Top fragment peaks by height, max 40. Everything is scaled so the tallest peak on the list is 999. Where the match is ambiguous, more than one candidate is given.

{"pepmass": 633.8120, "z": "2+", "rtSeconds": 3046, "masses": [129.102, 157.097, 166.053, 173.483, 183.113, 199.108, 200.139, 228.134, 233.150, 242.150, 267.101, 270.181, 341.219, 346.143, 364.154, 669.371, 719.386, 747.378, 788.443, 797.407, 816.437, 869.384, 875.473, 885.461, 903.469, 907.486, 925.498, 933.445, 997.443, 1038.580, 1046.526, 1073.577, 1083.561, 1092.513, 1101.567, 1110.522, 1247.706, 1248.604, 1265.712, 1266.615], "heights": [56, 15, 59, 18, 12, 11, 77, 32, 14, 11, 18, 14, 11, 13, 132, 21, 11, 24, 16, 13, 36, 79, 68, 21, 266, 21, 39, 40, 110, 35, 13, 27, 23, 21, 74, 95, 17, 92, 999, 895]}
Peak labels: 129.102 is a2+; 157.097 is b2+; 166.053 is y1+; 267.101 is y2+; 270.181 is b3+; 346.143 is y3-H2O+; 364.154 is y3+; 669.371 is b6+; 788.443 is a7+; 816.437 is b7+; 869.384 is y7+; 875.473 is a8+; 885.461 is b8-H2O+; 903.469 is b8+; 933.445 is y8-CH4SO+; 997.443 is y8+; 1046.526 is y9-CH4SO+; 1073.577 is a10+; 1083.561 is b10-H2O+; 1092.513 is y9-H2O+; 1101.567 is b10+; 1110.522 is y9+; 1266.615 is precursor+
Proposed peptide: GVIQDRFSPTM(ox)
Conf.: almost certain
Competing matches: none in contention
Modifications: oxidation on M11
Elemental formula: C54H87N15O18S
Precursor mass error: +1.6 ppm
Protein match: Eukaryotic translation initiation factor 4 gamma 2 (EIF4G2, P78344)
Taxon: Homo sapiens
Residues whose order the peaks leave open: G1-V2, D5-R6
Further peaks fit a co-eluting peptide: NLLKDKGYTTL/2 at m/z 633.36, with 228.134 is b2+; 233.150 is y2+; 341.219 is b3+; 797.407 is y7+; 925.498 is y8+; 1038.580 is y9+

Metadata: Sample species: Homo sapiens. Sample details: run type: fraction series; strain: SK-N-MC expressing HLA-A*02:01; material: cells; health: Ewing sarcoma; treatment: untreated; extract: HLA class I peptides (bb7.2 immunoprecipitation); fraction: 10. There was no protease digestion in this experiment. Instrument for these spectra: Orbitrap Fusion.